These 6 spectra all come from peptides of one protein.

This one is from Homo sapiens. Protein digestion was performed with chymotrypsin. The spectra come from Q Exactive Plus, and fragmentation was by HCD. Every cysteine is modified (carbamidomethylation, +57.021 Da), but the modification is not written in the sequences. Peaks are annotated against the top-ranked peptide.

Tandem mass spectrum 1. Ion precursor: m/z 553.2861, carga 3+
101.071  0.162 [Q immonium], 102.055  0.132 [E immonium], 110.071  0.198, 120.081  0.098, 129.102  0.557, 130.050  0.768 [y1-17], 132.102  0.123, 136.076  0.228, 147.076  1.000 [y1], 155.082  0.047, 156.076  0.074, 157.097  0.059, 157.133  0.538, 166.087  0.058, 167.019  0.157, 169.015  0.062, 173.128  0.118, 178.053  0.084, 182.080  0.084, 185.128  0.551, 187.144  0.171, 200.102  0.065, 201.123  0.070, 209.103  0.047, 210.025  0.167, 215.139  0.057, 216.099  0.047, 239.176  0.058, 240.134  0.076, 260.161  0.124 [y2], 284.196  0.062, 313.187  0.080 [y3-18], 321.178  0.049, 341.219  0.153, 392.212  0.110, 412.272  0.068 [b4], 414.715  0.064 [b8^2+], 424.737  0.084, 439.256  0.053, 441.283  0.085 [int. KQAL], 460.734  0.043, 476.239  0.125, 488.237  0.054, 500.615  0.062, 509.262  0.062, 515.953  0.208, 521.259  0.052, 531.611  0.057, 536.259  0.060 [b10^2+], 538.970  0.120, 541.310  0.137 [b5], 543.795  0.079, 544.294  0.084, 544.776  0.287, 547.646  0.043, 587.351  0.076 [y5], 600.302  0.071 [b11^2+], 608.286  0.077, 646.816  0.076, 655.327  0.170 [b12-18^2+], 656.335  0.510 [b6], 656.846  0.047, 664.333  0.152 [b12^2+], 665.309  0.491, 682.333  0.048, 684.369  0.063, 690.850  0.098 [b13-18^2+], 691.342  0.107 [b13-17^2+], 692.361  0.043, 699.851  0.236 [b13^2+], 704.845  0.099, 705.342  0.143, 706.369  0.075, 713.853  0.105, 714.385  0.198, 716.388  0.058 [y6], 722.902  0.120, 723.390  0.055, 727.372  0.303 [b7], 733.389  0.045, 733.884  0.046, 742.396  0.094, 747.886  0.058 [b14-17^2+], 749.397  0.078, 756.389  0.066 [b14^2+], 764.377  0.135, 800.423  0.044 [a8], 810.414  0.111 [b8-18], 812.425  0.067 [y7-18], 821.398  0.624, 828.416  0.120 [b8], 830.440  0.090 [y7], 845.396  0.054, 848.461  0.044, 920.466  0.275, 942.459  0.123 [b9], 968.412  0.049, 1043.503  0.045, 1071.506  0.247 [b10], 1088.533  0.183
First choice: RLAAEDATNEKQALQ
How sure: 0.99

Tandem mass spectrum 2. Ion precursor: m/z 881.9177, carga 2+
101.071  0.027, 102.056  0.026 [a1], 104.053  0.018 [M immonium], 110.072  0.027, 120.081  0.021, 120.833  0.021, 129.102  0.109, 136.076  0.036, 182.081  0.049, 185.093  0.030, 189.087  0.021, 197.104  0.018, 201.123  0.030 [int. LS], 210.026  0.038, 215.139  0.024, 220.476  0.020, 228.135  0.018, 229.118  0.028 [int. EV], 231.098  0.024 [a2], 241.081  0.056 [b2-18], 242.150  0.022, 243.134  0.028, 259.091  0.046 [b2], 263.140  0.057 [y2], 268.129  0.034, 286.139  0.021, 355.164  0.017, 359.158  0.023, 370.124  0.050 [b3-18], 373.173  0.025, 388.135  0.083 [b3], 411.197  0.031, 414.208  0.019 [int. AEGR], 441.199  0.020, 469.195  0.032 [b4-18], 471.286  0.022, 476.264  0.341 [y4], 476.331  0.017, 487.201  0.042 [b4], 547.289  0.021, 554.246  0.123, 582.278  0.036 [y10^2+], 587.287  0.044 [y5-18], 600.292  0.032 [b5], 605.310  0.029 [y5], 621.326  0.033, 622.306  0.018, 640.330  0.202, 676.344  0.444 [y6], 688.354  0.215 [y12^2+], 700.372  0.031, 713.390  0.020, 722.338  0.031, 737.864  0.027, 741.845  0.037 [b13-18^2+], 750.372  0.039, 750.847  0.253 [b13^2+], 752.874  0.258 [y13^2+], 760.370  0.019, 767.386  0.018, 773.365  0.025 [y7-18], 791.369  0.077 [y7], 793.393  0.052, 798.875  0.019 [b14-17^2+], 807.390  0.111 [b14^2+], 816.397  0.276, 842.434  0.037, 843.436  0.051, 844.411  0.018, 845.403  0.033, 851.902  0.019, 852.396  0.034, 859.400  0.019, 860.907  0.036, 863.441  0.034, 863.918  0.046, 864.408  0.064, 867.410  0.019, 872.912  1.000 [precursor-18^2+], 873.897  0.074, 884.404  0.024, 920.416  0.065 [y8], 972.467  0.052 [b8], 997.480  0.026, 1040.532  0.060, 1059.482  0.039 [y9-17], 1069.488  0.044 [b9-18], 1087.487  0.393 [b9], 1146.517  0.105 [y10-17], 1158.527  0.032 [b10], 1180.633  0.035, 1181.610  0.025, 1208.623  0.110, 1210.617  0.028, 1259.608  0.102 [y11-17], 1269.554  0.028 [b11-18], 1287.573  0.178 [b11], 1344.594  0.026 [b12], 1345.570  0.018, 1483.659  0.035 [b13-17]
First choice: EEEVLSREDAEGRLM
How sure: 0.99

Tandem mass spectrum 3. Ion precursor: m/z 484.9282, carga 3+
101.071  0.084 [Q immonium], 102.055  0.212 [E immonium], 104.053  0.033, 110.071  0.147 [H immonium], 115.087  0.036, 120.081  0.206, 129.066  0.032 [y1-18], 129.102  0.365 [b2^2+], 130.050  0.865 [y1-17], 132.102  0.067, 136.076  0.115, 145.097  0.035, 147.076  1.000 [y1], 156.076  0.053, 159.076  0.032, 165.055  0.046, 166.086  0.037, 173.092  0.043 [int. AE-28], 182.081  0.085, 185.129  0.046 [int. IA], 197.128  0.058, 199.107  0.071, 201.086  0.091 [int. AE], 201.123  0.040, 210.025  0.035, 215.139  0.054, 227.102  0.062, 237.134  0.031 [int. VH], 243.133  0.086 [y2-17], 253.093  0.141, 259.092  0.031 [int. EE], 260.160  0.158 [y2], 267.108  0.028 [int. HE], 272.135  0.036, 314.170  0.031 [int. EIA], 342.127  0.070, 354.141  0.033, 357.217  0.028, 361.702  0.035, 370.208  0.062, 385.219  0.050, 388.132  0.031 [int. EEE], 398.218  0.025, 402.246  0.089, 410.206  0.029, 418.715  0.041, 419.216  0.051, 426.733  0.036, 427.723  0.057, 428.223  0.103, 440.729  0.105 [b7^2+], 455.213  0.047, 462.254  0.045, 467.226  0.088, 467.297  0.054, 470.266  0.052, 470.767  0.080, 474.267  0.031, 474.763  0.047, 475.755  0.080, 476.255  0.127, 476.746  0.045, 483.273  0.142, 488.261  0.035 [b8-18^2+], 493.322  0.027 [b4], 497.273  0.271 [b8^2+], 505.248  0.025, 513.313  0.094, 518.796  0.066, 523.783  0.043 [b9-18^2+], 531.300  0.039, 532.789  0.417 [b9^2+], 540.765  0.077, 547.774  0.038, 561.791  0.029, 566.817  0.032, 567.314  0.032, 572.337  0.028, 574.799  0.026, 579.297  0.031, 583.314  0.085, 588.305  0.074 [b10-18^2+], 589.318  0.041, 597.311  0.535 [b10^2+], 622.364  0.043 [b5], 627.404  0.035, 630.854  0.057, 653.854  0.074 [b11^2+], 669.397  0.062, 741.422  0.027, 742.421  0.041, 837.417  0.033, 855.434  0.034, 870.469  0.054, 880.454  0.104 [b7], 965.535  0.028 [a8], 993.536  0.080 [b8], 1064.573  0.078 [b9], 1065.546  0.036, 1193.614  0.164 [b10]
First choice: KKVHEEEIAELQ
How sure: 0.99

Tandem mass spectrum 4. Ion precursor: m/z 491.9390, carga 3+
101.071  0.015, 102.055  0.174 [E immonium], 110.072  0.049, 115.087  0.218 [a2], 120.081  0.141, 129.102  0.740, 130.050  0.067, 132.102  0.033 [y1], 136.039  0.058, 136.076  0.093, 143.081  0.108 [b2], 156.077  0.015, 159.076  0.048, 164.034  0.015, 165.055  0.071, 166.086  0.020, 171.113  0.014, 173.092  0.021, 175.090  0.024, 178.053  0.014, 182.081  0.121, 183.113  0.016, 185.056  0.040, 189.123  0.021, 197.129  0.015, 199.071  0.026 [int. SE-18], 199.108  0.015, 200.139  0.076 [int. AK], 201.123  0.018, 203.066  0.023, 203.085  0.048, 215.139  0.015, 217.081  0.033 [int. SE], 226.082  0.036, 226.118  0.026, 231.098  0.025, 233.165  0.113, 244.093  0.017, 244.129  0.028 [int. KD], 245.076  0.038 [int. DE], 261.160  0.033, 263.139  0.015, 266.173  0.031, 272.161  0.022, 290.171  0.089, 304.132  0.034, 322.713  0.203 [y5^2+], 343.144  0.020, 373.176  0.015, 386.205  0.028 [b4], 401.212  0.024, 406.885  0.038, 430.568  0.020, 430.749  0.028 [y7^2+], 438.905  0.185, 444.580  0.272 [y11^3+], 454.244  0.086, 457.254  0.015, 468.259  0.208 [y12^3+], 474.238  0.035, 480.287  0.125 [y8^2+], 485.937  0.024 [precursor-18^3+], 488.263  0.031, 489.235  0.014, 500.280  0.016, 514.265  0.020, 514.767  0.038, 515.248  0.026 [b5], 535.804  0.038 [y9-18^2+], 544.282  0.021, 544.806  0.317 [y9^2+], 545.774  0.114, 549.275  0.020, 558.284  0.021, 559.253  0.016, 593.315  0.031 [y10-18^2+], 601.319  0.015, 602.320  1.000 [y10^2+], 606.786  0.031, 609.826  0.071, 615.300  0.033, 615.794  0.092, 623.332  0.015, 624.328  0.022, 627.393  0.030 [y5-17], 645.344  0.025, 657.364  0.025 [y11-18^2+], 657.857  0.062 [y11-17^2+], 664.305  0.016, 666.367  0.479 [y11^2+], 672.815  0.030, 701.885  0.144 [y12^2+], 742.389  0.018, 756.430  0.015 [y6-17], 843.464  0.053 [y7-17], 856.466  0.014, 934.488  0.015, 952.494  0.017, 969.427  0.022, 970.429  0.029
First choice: AAKDEVSESRRLL
How sure: 0.99

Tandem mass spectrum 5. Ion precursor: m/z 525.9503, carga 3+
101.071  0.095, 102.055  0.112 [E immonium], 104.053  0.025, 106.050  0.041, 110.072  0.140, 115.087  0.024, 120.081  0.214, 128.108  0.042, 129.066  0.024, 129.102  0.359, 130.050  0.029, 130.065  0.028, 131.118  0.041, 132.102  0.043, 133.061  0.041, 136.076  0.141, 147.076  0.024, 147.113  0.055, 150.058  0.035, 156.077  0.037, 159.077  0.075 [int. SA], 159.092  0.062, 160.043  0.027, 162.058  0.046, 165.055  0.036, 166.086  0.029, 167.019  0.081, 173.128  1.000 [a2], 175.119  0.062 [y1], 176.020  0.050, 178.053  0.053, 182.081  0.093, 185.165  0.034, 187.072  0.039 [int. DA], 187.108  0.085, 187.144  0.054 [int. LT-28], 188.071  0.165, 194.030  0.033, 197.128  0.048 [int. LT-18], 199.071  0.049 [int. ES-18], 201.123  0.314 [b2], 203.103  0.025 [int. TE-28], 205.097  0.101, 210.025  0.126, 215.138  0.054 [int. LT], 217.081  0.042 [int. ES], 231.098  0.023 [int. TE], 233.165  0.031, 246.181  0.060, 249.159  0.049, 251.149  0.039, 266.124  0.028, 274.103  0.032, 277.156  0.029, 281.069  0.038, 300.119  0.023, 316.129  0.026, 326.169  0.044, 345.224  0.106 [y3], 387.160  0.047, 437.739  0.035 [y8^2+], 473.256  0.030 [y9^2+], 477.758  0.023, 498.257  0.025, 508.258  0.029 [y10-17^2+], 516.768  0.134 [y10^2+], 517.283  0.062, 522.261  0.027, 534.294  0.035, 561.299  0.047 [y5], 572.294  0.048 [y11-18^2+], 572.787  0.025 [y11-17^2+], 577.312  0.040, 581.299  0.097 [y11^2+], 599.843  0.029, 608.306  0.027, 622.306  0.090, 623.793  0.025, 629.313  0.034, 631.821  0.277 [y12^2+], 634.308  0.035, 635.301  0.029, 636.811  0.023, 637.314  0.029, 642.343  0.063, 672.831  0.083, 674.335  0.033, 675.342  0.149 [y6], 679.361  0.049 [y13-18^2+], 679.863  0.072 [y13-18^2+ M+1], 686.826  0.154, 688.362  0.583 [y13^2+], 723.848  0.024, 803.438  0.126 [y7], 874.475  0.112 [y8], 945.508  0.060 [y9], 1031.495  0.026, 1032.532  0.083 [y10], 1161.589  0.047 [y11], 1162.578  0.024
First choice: TVLTESAAKNTDAVR
How sure: 0.99

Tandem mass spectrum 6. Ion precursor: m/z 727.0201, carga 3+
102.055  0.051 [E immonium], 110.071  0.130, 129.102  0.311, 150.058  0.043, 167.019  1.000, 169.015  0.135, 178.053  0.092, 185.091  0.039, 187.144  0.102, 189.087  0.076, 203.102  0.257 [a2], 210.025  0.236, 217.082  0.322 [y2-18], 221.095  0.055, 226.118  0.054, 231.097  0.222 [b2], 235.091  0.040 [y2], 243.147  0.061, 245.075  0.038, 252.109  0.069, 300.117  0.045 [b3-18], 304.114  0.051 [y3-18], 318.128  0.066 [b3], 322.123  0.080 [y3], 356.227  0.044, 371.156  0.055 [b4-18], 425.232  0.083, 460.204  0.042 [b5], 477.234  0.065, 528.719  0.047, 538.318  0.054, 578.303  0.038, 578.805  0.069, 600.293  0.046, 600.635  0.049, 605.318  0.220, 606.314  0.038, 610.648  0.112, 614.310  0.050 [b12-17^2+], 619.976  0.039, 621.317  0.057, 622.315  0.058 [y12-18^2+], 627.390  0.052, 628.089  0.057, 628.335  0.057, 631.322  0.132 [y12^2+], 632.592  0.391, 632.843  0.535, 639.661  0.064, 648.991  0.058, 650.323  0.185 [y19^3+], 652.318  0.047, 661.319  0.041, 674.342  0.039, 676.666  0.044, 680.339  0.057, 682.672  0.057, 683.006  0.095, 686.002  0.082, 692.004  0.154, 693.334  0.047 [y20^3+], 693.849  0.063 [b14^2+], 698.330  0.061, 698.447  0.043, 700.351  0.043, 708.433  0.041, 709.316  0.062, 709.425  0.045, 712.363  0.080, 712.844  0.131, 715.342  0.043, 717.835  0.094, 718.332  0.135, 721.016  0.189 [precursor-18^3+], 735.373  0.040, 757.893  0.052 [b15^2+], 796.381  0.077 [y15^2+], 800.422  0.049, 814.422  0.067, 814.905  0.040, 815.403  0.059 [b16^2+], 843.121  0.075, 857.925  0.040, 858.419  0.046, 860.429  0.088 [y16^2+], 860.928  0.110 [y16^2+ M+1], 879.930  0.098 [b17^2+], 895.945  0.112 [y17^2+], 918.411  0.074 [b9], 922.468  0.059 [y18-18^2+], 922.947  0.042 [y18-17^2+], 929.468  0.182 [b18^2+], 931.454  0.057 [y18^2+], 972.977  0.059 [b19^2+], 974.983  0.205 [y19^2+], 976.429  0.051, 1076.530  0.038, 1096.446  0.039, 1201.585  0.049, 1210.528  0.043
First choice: TESAAKNTDAVRAAKDEVSES
How sure: 0.99

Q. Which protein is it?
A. Neurofilament light polypeptide (NEFL, P07196).

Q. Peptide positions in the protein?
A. RLAAEDATNEKQALQ (147-161), EEEVLSREDAEGRLM (179-193), KKVHEEEIAELQ (224-235), TVLTESAAKNTDAVR (285-299), TESAAKNTDAVRAAKDEVSES (288-308), AAKDEVSESRRLL (300-312).

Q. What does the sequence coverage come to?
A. 13% (70 of 543 residues).